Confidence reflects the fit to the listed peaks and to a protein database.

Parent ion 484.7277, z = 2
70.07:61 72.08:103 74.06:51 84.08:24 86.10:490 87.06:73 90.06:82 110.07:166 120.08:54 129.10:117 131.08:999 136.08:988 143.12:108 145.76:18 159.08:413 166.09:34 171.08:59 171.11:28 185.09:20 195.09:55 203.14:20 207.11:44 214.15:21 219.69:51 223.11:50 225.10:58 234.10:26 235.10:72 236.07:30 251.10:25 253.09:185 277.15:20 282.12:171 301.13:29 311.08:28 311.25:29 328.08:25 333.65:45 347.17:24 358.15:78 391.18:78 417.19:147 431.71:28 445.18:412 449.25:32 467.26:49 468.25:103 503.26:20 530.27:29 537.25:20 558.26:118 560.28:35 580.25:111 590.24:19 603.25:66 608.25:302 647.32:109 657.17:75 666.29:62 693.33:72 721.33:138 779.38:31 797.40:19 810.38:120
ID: SAYSGHYIA - 0.99
Calculated monoisotopic mass: 967.4399 Da; Precursor error: +0.9 ppm; Bonds covered: 7 of 8; Species: Homo sapiens; Observed mass: 967.441 Da; Residues whose order the peaks leave open: S1-A2
Fragment ions: immonium L/I = 86.10; y1 = 90.06; immonium H = 110.07; a2 = 131.08; immonium Y = 136.08; b2 = 159.08; int(GH) = 195.09; y2 = 203.14; int(YS-28) = 223.11; int(YS) = 251.10; int(YI) = 277.15; int(SGH) = 282.12; int(HY) = 301.13; int(GHY) = 358.15; int(YSGH) = 445.18; y4 = 503.26; y5 = 560.28; b6 = 603.25; y6 = 647.32; y7 = 810.38

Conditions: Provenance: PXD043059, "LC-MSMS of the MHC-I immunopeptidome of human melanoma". Biological source: Homo sapiens. Conditions of this sample: extract: MHC class I immunoprecipitated peptides. The spectra come from peptides that were not subjected to protease digestion. Acquisition was done on orbitrap.